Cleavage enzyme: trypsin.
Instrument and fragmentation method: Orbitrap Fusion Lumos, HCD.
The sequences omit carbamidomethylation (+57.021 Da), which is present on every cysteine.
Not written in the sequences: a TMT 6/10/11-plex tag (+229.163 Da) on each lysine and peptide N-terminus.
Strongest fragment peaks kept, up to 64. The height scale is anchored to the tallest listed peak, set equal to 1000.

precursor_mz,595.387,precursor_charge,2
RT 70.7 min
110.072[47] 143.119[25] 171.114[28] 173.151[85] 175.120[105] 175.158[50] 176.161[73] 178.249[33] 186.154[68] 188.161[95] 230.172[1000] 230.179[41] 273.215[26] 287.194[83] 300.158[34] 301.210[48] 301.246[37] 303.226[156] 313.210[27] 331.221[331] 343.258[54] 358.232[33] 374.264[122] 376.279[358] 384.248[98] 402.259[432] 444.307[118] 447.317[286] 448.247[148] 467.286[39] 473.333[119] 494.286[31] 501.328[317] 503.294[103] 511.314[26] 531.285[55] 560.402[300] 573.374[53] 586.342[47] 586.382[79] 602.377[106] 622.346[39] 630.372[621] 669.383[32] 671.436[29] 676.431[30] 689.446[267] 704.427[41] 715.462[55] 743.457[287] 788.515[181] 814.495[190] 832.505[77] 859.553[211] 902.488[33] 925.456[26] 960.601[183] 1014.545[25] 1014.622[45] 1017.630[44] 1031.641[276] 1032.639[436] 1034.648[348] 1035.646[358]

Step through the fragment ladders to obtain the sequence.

The precursor at m/z 595.387 with charge 2+ has a neutral mass of 1188.759 Da.

y fragments, read from the C-terminus, starting with one water and one proton (19.018):
y1 376.279: +357.261 = K(+229.16)
y2 447.317: +71.038 = A
y3 560.402: +113.085 = L/I
y4 689.446: +129.044 = E
y5 788.515: +99.069 = V
y6 859.553: +71.038 = A
Spacing between the final y ion and MH+: 330.21 = T with the terminal +229.16

b ions, from the N-terminus, starting at a proton (1.007):
b1 331.221: +330.214 = T with the terminal +229.16
b2 402.259: +71.038 = A
b3 501.328: +99.069 = V
b4 630.372: +129.044 = E
b5 743.457: +113.085 = L/I
b6 814.495: +71.038 = A
The last b ion falls 357.26 short of MH+ minus water, which corresponds to K(+229.16)

The peptide matched here is TAVELAK; its mass is calculated as 1188.748 Da. The masses do not tell L from I, so that choice is not read from the ladders.

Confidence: 99%
Assignments: 230.172 cleaved tag, 630.372 b4+, 402.259 b2+, 376.279 y1+, 331.221 b1+, 501.328 b3+, 560.402 y3+, 743.457 b5+, 447.317 y2+, 689.446 y4+, 859.553 y6+, 814.495 b6+, 788.515 y5+, 303.226 a1+, 374.264 a2+, 473.333 a3+, 602.377 a4+, 384.248 b2-H2O+, 586.382 p-H2O++, 715.462 a5+, 300.158 internal-AVE, 671.436 y4-H2O+, 171.114 internal-AV, 143.119 internal-AV-CO